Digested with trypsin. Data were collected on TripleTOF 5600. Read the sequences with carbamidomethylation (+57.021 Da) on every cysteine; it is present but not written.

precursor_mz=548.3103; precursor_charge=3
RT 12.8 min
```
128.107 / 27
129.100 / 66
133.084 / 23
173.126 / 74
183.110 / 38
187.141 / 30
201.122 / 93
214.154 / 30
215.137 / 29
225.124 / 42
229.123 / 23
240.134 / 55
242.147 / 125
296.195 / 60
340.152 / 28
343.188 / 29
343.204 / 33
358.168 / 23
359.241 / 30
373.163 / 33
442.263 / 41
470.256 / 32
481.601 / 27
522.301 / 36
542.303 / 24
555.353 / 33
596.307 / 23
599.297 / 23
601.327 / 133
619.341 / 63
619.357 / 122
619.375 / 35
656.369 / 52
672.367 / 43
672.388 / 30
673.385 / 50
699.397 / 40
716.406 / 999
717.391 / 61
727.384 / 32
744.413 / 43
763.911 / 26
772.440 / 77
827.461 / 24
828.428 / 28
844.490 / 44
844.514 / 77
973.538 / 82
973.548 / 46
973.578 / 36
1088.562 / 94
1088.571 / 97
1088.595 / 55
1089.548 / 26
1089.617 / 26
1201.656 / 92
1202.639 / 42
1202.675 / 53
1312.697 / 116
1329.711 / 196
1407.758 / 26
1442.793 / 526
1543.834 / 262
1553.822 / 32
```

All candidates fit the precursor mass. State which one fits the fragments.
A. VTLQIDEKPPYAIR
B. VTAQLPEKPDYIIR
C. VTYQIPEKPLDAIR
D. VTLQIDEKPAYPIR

A, that is, VTLQIDEKPPYAIR.

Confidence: 0.99
Matched peaks:
ion	m/z
y6	716.406
y12	1442.793
y13	1543.834
y11	1329.711
y10^2	601.327
int. LQ	242.147
y5	619.357
y11-NH3	1312.697
y9	1088.571
b2	201.122
y10	1201.656
y13^2	772.440
y7	844.514
a2	173.126
b3-H2O	296.195
y11-H2O^2	656.369
y8	973.548
b4	442.263
b2-H2O	183.110
y4	522.301
b5	555.353
int. LQ-CO	214.154
y3	359.241
int. TL	215.137
y12^3	481.601
y13-NH3^2	763.911
y7-NH3	827.461
prec-H2O^3	542.303